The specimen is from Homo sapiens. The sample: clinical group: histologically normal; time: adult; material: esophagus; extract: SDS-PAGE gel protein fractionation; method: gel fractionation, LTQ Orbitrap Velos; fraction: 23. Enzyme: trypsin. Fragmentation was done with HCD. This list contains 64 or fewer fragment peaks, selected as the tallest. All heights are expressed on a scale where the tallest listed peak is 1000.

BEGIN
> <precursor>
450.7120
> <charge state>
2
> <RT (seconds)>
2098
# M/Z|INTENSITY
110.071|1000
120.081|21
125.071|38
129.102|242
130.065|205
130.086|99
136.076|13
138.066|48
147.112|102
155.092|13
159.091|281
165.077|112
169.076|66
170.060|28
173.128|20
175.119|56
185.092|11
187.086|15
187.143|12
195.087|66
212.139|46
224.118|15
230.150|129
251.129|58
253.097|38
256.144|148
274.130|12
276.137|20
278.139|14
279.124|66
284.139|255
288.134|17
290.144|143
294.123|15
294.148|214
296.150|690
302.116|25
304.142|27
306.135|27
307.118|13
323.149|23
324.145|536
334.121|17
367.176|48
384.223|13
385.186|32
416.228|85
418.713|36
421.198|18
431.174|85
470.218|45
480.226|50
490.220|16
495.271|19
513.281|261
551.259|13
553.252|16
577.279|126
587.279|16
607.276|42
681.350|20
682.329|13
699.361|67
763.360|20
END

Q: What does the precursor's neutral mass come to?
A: 899.409 Da, calculated as (m/z − 1.00728) × 2.

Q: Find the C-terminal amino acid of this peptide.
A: Lysine [K].

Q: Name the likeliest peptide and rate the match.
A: HWPWM[Oxidation]K - almost certain, 99%

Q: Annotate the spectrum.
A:
y1 +K 147.112
y2 +M[Oxidation] 294.148
y3 +W 480.226
y4 +P 577.279
y5 +W 763.360
b2 +HW 324.145
b3 +P 421.198
b4 +W 607.276
b4++ 304.142
y1-H2O 129.102
y1-NH3 130.086
y2-CH4SO 230.150
y2-H2O 276.137
y3-CH4SO 416.228
y4-CH4SO 513.281
y5-CH4SO 699.361
b2-H2O 306.135
a2 296.150
parent-CH4SO++ 418.713
internal WP-CO 256.144
internal WP 284.139
internal WM[Oxidation] 334.121
internal PWM[Oxidation] 431.174
internal WPW 470.218
immonium H 110.071
immonium W 159.091

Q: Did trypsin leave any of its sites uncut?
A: Count: 0.

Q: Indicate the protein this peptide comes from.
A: Myosin-2 (MYH2, Q9UKX2), residues 832 to 837 (shared; other genes: 4).

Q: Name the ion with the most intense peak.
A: For m/z 110.071, the assignment is immonium H: the immonium ion of histidine.

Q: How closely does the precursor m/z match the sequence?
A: The computed m/z is 450.7129; the error is therefore -2.0 ppm.